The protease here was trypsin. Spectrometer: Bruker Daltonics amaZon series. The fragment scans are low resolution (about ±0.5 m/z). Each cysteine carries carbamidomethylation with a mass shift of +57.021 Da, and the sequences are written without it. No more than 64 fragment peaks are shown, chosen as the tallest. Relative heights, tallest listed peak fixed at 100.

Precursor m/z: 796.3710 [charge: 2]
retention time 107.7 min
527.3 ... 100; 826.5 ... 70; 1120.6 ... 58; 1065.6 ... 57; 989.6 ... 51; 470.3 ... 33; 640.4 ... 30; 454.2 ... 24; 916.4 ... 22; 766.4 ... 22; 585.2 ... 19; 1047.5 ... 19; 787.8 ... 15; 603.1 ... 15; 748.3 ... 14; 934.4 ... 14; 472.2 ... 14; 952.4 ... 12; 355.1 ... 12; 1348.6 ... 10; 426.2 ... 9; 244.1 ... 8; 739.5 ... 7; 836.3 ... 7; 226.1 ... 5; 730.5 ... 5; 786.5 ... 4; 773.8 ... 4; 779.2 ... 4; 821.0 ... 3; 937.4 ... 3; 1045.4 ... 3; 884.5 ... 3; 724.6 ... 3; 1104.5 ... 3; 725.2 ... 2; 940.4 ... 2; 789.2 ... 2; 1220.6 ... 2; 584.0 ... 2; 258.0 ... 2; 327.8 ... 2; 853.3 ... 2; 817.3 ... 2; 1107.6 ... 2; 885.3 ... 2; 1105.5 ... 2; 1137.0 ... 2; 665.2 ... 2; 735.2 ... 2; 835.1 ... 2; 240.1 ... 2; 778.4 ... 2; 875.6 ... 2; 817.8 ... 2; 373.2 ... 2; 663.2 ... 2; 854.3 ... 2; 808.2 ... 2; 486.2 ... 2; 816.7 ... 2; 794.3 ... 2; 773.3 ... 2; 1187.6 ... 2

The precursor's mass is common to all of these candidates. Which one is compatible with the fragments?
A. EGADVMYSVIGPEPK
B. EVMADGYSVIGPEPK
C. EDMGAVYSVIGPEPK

Choice A, EGADVMYSVIGPEPK. b and y ions that find a matching peak: 17 for A, 14 for B and 14 for C.

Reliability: almost certain
Peak annotations: y2-H2O 226.1; b3-H2O 240.1; y2 244.1; b3 258.0; b4-H2O 355.1; b5-H2O 454.2; y4 470.3; b5 472.2; y5 527.3; b6-H2O 585.2; b6 603.1; y6 640.4; y7 739.5; b7-H2O 748.3; b7 766.4; y8 826.5; b8-NH3 836.3; b8 853.3; b9-H2O 934.4; b9 952.4; y9 989.6; b10-H2O 1047.5; b10 1065.6; b11-H2O 1104.5; y10 1120.6; b13 1348.6